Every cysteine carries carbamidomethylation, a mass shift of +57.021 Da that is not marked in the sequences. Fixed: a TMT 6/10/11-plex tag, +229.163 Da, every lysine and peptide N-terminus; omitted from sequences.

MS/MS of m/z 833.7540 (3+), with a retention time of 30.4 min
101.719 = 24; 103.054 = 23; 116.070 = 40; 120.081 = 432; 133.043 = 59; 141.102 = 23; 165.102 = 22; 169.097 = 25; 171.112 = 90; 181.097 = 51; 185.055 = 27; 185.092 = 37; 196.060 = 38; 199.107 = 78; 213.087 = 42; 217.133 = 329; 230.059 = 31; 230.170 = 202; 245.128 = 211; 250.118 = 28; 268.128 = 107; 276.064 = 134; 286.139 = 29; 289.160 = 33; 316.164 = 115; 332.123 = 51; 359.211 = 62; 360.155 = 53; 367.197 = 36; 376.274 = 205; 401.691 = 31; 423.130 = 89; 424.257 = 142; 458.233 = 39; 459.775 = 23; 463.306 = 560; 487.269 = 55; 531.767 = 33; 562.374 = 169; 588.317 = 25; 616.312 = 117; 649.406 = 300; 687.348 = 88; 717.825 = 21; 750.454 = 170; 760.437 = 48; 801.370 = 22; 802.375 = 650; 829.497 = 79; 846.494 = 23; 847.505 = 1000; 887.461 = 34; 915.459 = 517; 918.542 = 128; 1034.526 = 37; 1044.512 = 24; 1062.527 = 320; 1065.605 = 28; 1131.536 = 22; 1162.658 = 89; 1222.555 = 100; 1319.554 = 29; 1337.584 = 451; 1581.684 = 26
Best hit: EQEADLFCDPFAPTSVSK
How sure: 99%
Mods: only the fixed ones
Monoisotopic mass: 2498.2405 Da
Precursor mass error: -0.1 ppm
Share of listed intensity explained: 92%
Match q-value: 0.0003
Residues whose order the peaks leave open: none
Ions assigned: 120.081 is immonium F | 133.043 is immonium C(cam) | 141.102 is int(AP-CO) | 169.097 is int(AP) | 171.112 is int(PT-CO) | 181.097 is int(PT-H2O) | 185.092 is int(DP-CO) | 199.107 is int(PT) | 213.087 is int(DP) | 217.133 is int(PF-CO) | 230.170 is tag ion | 245.128 is int(PF) | 268.128 is int(PTS-H2O) | 276.064 is int(CD) | 286.139 is int(PTS) | 316.164 is int(PFA) | 359.211 is b1 | 360.155 is int(DPF) | 376.274 is y1 | 423.130 is int(FCD) | 424.257 is y6++ | 459.775 is y7++ | 463.306 is y2 | 487.269 is b2 | 562.374 is y3 | 588.317 is a3 | 616.312 is b3 | 649.406 is y4 | 687.348 is b4 | 750.454 is y5 | 802.375 is b5 | 829.497 is y6-H2O | 847.505 is y6 | 887.461 is a6 | 915.459 is b6 | 918.542 is y7 | 1034.526 is a7 | 1044.512 is b7-H2O | 1062.527 is b7 | 1065.605 is y8 | 1162.658 is y9 | 1222.555 is b8 | 1337.584 is b9

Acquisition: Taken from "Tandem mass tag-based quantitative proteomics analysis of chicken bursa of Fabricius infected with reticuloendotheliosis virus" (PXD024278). Organism of origin: Gallus gallus. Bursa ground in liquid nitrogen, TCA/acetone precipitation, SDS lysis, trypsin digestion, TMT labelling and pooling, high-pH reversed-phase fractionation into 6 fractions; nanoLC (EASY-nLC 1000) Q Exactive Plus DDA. Digestion protease: trypsin. For these measurements the instrument was Q Exactive Plus and fragmentation was done by HCD.